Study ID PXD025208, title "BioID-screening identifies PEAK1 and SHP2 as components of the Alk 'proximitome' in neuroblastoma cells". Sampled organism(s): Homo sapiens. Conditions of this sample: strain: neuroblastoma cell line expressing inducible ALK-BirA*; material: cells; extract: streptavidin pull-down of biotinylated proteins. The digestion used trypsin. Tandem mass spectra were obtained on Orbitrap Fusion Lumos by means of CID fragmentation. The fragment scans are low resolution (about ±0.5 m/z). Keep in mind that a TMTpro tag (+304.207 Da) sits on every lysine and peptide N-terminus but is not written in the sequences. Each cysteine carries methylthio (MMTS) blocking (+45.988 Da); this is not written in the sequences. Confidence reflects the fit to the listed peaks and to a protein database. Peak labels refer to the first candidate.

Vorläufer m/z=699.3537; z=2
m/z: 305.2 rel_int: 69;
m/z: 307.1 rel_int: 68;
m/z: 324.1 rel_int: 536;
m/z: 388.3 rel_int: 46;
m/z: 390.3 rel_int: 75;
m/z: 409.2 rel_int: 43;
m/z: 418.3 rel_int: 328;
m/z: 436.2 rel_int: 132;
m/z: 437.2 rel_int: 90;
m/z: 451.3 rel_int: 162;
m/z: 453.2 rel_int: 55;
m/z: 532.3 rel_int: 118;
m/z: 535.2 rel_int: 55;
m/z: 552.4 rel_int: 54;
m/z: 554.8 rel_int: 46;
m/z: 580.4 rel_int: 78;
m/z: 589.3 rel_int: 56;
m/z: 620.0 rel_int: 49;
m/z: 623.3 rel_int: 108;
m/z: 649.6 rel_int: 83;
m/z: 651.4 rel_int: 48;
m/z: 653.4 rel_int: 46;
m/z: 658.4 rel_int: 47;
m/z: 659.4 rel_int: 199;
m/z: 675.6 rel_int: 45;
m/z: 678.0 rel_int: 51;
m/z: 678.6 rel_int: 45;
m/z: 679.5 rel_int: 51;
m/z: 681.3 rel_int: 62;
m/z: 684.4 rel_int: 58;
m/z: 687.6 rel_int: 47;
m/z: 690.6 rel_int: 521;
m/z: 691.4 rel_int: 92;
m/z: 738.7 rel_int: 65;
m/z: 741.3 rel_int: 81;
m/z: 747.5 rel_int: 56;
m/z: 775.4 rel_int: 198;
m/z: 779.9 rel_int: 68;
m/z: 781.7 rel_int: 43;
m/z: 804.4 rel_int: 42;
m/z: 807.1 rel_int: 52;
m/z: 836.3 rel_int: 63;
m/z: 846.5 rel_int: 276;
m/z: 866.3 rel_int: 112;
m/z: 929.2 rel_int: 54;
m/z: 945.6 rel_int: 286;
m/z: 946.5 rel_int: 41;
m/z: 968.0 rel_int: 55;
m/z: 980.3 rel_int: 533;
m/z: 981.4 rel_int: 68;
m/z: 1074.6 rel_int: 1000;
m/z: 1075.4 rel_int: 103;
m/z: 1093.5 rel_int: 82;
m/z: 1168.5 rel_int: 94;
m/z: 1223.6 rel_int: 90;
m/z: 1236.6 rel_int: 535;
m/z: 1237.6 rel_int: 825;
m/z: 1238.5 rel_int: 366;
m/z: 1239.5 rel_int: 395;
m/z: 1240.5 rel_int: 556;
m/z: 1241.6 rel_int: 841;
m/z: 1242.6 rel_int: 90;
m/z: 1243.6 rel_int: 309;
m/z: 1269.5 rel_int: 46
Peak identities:
1074.6: b7
324.1: y2
980.3: y8
690.6: p-H2O++
418.3: b1
945.6: b6
846.5: b5
775.4: b4
532.3: b2
866.3: y7
623.3: y5
1075.4: b7 isotope
1223.6: b8
390.3: a1
307.1: y2-NH3
981.4: y8 isotope
747.5: a4
589.3: b3
535.2: y4-NH3
453.2: y3
946.5: b6 isotope
Call: INGWAVECR (prob. 0.99)
Modifications: only the fixed ones | Error: +0.9 ppm | Matched intensity: 43% | Cleavages seen: 8 of 8 | From protein: Propionyl-CoA carboxylase alpha chain, mitochondrial (PCCA, P05165) | Protein positions: 391-399 | Organism: Homo sapiens | Neutral mass: 1396.693 Da